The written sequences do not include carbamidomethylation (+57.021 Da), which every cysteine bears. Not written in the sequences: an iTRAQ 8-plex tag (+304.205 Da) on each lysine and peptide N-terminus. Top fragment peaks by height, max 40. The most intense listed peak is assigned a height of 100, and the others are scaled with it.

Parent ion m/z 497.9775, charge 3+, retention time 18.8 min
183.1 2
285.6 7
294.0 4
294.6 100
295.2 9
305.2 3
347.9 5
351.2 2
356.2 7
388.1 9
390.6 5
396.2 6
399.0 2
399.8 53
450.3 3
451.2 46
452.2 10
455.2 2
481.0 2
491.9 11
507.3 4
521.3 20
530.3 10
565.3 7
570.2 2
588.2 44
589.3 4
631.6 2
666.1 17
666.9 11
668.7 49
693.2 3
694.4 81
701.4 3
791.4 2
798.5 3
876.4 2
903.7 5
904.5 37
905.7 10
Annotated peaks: y1 +K 451.2 | y2 +H 588.2 | y2^2 294.6 | y3 +I 701.4 | y3^2 351.2 | y4 +P 798.5 | y4^2 399.8 | b2 +FL 565.3 | b3 +E 694.4 | b4 +P 791.4 | b4^2 396.2 | b5 +I 904.5 | y2-H2O 570.2 | y5-H2O^2 455.2 | b6^2 or y6^2 521.3 | prec-H2O^3 491.9 | y2+i 589.3
Matches:
1) FLEPIHK 99%
Calculated monoisotopic mass: 1490.9071 Da; Precursor error: +2.4 ppm; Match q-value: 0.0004

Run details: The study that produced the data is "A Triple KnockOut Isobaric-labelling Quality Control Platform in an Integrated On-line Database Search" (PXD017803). Source species: Saccharomyces cerevisiae. Digestion of the proteins employed trypsin. MS/MS fragmentation: CID. Expect fragment mass errors of up to 0.5 m/z.